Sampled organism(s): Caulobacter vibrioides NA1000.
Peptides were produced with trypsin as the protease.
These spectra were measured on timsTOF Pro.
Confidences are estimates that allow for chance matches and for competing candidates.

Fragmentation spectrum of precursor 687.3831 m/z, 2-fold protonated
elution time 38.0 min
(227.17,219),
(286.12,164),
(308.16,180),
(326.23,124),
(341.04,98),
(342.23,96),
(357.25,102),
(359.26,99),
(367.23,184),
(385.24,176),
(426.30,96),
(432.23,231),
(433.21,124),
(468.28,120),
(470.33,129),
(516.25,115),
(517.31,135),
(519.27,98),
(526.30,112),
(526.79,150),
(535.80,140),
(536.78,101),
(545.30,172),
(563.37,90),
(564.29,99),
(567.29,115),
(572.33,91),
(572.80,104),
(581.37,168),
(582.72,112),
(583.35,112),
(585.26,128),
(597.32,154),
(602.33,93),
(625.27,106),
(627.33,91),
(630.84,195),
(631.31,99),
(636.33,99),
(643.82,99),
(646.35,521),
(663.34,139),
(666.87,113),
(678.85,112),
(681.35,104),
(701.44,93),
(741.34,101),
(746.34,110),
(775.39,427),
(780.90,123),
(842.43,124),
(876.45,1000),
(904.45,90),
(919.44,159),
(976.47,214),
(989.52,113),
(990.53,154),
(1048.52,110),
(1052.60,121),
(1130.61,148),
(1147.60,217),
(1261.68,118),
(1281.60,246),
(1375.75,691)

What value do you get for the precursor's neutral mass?
(m/z − 1.00728) × 2 = 1372.752 Da.

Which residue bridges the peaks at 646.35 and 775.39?
The interval measures 129.04 and matches glutamate (E), residue mass 129.04.

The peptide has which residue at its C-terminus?
R = arginine.

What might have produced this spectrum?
{"ILGTLTETLEAGR": 0.99}

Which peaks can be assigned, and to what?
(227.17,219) b2,
(286.12,164) unassigned,
(308.16,180) unassigned,
(326.23,124) unassigned,
(341.04,98) unassigned,
(342.23,96) unassigned,
(357.25,102) a4,
(359.26,99) unassigned,
(367.23,184) b4-H2O,
(385.24,176) b4,
(426.30,96) unassigned,
(432.23,231) y4,
(433.21,124) unassigned,
(468.28,120) unassigned,
(470.33,129) unassigned,
(516.25,115) unassigned,
(517.31,135) unassigned,
(519.27,98) unassigned,
(526.30,112) unassigned,
(526.79,150) unassigned,
(535.80,140) unassigned,
(536.78,101) y10-H2O²⁺,
(545.30,172) y5,
(563.37,90) unassigned,
(564.29,99) unassigned,
(567.29,115) unassigned,
(572.33,91) unassigned,
(572.80,104) unassigned,
(581.37,168) b6-H2O,
(582.72,112) unassigned,
(583.35,112) unassigned,
(585.26,128) unassigned,
(597.32,154) unassigned,
(602.33,93) unassigned,
(625.27,106) unassigned,
(627.33,91) unassigned,
(630.84,195) y12²⁺,
(631.31,99) unassigned,
(636.33,99) unassigned,
(643.82,99) unassigned,
(646.35,521) y6,
(663.34,139) unassigned,
(666.87,113) unassigned,
(678.85,112) unassigned,
(681.35,104) unassigned,
(701.44,93) unassigned,
(741.34,101) unassigned,
(746.34,110) unassigned,
(775.39,427) y7,
(780.90,123) unassigned,
(842.43,124) unassigned,
(876.45,1000) y8,
(904.45,90) unassigned,
(919.44,159) unassigned,
(976.47,214) unassigned,
(989.52,113) y9,
(990.53,154) unassigned,
(1048.52,110) unassigned,
(1052.60,121) unassigned,
(1130.61,148) unassigned,
(1147.60,217) y11,
(1261.68,118) unassigned,
(1281.60,246) unassigned,
(1375.75,691) unassigned

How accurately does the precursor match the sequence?
The calculated value is m/z 687.3854, and the resulting error is -3.3 ppm.

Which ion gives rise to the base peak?
The ion observed at m/z 876.45 is y8. It represents the last 8 residues (TETLEAGR), charge 1+.